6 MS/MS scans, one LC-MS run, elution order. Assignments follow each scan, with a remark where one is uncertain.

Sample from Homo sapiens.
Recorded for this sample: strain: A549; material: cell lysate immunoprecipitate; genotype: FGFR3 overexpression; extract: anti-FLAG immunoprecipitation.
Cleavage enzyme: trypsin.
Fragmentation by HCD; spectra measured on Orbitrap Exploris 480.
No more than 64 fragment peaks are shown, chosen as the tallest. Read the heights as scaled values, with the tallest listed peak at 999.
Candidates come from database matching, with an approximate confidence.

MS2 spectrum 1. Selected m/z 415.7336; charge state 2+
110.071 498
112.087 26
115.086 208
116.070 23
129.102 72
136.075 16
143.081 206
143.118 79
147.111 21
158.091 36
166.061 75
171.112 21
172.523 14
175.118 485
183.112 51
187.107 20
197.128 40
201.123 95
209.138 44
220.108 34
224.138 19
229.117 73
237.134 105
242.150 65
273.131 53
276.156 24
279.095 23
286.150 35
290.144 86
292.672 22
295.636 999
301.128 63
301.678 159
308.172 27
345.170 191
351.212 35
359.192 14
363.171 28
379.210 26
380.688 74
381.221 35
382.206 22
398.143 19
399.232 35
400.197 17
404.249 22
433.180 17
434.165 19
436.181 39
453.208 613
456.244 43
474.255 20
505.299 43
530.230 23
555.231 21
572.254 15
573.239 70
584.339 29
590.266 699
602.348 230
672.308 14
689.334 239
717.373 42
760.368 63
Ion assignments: 147.111: y1 +K, 276.156: y2 +E, 404.249: y3 +K, 505.299: y4 +T, 602.348: y5 +P, 301.678: y5++, 717.373: y6 +D, 359.192: y6++, 229.117: b2 +LD, 129.102: y1-H2O, 584.339: y5-H2O, 292.672: y5-H2O++, 201.123: a2
Best candidate: LDPTKEK - 90%
Mass error: -2.3 ppm
Organism: Homo sapiens
Neutral mass: 829.453 Da
Probable second peptide in the scan: AAVHYDR, charge 2, m/z 416.21; its peaks: 143.081: b2, 175.118: y1, 242.150: b3, 290.144: y2, 379.210: b4, 453.208: y3, 590.266: y4, 689.334: y5, 760.368: y6

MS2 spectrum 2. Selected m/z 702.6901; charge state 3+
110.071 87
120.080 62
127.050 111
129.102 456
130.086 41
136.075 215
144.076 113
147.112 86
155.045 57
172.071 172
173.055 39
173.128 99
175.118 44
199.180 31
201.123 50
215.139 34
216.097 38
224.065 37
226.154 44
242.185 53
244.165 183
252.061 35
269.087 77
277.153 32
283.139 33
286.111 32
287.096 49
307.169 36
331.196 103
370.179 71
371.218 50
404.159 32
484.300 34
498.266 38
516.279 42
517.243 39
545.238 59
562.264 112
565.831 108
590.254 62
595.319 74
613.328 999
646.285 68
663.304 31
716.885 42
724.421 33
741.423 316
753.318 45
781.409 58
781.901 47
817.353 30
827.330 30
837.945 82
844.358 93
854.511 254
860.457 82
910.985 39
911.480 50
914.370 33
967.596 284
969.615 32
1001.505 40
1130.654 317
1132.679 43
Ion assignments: -
Best candidate: unassigned
Neutral mass: 2105.048 Da

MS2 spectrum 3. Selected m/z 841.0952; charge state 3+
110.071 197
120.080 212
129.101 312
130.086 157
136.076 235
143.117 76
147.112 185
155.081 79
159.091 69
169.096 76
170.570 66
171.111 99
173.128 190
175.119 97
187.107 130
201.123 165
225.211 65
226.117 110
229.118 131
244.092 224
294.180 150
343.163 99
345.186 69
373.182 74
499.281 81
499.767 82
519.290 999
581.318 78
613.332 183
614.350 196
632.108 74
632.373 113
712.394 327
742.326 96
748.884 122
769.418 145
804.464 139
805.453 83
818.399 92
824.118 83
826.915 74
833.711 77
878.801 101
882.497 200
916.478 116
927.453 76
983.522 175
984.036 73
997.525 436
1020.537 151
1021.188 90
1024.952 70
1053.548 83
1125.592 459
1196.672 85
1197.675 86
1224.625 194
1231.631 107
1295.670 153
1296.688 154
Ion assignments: -
Best candidate: unidentified
Neutral mass: 2520.264 Da

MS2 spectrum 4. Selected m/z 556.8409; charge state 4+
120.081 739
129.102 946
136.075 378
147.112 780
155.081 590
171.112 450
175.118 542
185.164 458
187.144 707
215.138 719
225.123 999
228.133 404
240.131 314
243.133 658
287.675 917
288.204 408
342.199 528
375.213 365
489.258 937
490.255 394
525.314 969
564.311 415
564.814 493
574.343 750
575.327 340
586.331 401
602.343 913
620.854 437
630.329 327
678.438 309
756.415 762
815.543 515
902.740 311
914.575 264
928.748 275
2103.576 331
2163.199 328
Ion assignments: 147.112: y1 +K, 187.144: y3++ +IL, 815.543: y7, 678.438: y12++, 375.213: b3 +AFR, 489.258: b4 +N, 602.343: b5 +I, 756.415: b7 +PG, 129.102: y1-H2O, 574.343: a5, 120.081: Imm-F
Best candidate: AFRNIPGITLLNVSKLNILK - 90%
Mass error: -5.5 ppm
Organism: Homo sapiens
Neutral mass: 2223.334 Da

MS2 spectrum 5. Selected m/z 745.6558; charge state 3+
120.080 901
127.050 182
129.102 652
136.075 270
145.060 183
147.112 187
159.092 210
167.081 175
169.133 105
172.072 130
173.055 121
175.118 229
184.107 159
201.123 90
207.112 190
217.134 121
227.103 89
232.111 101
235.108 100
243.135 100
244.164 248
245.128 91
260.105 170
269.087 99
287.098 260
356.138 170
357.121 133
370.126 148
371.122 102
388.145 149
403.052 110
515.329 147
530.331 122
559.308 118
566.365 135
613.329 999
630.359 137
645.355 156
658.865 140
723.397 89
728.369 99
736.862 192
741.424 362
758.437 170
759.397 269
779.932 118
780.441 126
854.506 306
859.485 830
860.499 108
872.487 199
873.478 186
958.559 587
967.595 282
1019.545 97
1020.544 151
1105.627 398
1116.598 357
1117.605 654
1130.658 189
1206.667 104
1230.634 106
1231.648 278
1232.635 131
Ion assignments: -
Best candidate: unassigned
Neutral mass: 2233.946 Da

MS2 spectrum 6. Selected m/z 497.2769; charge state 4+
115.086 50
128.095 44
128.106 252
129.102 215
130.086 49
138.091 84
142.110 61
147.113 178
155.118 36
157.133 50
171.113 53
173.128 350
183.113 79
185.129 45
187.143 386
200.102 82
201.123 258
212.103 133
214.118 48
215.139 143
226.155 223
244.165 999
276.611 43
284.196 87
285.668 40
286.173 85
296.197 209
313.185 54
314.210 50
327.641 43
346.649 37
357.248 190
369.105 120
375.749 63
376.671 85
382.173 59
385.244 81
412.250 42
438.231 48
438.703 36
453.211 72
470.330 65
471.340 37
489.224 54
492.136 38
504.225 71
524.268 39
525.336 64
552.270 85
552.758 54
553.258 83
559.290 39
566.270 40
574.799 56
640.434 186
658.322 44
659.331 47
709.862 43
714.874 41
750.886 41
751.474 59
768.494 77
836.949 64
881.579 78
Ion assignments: -
Best candidate: unknown
Neutral mass: 1985.078 Da